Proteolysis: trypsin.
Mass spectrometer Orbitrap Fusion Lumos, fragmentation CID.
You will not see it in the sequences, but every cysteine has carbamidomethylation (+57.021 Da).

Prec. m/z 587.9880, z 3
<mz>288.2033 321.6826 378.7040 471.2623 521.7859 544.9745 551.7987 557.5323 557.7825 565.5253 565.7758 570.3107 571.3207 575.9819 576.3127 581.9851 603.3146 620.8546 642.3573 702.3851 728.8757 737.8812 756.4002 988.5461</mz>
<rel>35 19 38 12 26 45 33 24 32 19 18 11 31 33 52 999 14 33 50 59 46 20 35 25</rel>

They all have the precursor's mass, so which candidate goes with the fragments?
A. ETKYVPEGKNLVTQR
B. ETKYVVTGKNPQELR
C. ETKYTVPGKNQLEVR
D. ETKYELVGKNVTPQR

Which one? B, ETKYVVTGKNPQELR.

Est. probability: 99%
Ions assigned: 288.2033 = y2, 642.3573 = y5, 321.6826 = y5²⁺, 756.4002 = y6, 378.7040 = y6²⁺, 471.2623 = y8²⁺, 521.7859 = y9²⁺, 571.3207 = y10²⁺, 620.8546 = y11²⁺, 702.3851 = y12²⁺, 544.9745 = y14³⁺, 737.8812 = b13²⁺, 603.3146 = b5-H2O, 988.5461 = b9-H2O, 551.7987 = b10-H2O²⁺, 728.8757 = b13-H2O²⁺, 581.9851 = precursor-H2O³⁺